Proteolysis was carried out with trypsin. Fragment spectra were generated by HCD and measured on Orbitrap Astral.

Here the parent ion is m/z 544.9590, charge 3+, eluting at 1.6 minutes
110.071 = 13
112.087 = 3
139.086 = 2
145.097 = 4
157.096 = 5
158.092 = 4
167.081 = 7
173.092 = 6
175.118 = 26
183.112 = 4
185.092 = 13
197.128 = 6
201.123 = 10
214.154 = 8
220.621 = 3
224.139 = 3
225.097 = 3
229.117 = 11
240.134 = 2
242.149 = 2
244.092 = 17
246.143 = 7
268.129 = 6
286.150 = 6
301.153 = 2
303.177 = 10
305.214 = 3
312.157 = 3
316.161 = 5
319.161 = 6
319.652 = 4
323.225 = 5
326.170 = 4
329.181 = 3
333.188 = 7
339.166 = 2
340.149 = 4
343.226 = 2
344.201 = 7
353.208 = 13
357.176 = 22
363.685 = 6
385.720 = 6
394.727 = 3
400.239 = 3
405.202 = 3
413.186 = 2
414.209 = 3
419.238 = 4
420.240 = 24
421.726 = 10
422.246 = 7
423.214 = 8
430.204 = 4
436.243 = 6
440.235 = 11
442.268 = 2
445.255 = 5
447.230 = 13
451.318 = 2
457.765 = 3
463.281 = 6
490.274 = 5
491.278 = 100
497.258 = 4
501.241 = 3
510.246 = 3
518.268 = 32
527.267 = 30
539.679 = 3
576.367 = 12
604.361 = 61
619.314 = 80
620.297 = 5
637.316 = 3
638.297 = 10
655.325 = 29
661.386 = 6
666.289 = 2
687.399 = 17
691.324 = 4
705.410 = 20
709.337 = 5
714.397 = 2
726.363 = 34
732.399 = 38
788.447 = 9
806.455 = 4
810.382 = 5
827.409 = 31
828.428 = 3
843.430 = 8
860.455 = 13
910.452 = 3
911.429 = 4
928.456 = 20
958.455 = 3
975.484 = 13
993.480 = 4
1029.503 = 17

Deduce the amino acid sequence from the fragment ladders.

The neutral mass of the precursor (m/z 544.9590, 3+) is 1631.855 Da.

Take water plus a proton (19.018) as the start and read the y series from the C-terminus:
y1 175.118: +156.100 = R
y2 303.177: +128.059 = Q
y3 440.235: +137.058 = H
y4 527.267: +87.032 = S
y5 655.325: +128.058 = Q
y6 726.363: +71.038 = A
y7 827.409: +101.046 = T
y8 928.456: +101.047 = T
y9 1029.503: +101.047 = T
Taking the last y ion from MH+ leaves 603.36 = a gap that fits L/I + W, after taking off the terminal +304.21 (order open)

Stepping through the b ions from the N-terminus, beginning from a proton (1.007):
b1 420.240: +419.233 = D with the terminal +304.21
b2 491.278: +71.038 = A
b3 604.361: +113.083 = L/I
b4 705.410: +101.049 = T
b5 806.455: +101.045 = T

The spectrum is assigned to (+304.21)-DAITTTAQSHQR, calculated mass 1631.855 Da. The ladders do not distinguish L from I.

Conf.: high, 99%
Ions assigned:
110.071,imm(H)
112.087,imm(R-NH3)
145.097,int. TA-CO
158.092,y1-NH3
173.092,int. TA
175.118,y1
220.621,y3^2
225.097,int. SH
286.150,y2-NH3
303.177,y2
305.214,cleaved tag
319.161,y5-H2O^2
319.652,y5-NH3^2
363.685,y6^2
405.202,y7-H2O^2
414.209,y7^2
420.240,b1
440.235,y3
463.281,a2
491.278,b2
510.246,y4-NH3
527.267,y4
576.367,a3
604.361,b3
637.316,y5-H2O
638.297,y5-NH3
655.325,y5
687.399,b4-H2O
705.410,b4
709.337,y6-NH3
726.363,y6
788.447,b5-H2O
806.455,b5
810.382,y7-NH3
827.409,y7
910.452,y8-H2O
911.429,y8-NH3
928.456,y8
1029.503,y9